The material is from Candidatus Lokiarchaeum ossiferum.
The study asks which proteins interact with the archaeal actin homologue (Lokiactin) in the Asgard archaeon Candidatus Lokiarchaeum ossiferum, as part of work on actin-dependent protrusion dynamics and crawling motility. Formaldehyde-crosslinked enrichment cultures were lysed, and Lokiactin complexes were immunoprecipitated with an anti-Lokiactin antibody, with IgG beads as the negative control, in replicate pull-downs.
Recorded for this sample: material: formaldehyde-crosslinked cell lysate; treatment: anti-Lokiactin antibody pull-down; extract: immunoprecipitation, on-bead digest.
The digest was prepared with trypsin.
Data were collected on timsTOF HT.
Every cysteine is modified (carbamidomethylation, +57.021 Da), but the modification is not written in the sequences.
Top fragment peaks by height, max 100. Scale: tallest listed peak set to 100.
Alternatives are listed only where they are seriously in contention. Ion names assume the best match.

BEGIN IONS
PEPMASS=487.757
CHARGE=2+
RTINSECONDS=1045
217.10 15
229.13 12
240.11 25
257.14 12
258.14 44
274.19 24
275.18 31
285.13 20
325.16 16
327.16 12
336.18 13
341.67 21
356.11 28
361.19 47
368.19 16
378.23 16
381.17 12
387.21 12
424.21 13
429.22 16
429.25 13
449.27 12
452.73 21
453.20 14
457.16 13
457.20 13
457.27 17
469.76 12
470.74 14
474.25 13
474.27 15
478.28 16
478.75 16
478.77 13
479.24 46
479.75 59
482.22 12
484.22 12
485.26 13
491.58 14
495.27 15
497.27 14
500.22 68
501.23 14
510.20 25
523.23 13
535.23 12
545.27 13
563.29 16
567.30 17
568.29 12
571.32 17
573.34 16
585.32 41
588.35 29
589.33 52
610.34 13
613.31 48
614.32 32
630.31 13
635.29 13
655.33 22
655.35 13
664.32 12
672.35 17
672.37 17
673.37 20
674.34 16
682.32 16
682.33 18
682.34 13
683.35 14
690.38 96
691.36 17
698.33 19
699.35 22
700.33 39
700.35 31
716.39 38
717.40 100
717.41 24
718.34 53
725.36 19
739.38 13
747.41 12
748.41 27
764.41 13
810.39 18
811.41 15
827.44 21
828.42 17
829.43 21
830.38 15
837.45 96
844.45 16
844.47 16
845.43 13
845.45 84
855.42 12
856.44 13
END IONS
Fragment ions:
- y2+ +QK, 275.18
- y5+ +NLS, 589.33
- y6+ +T, 690.38
- y7+ +F, 837.45
- b2+ +HF, 285.13
- b4+ +TN, 500.22
- b5+ +L, 613.31
- b6+ +S, 700.35
- y2-NH3+, 258.14
- y4-H2O+, 457.27
- y5-H2O+, 571.32
- y6-H2O+, 672.37
- b4-H2O+, 482.22
- b6-H2O+, 682.33
- b6-H2O++, 341.67
- b7-H2O+, 810.39
- a2+, 257.14
- a5+, 585.32
- a6+, 672.35
- p-H2O++, 478.75
- p-NH3++, 479.24
ID: HFTNLSQK, confident
Formula: C43H67N13O13
Cleavages seen: 6 of 7
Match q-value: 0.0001
Protein: glycine dehydrogenase (aminomethyl-transferring) (NEF87_002433, A0ABY6HRK8)
Location: 57-64
Observed mass: 973.499 Da
Order taken from the database: Q7-K8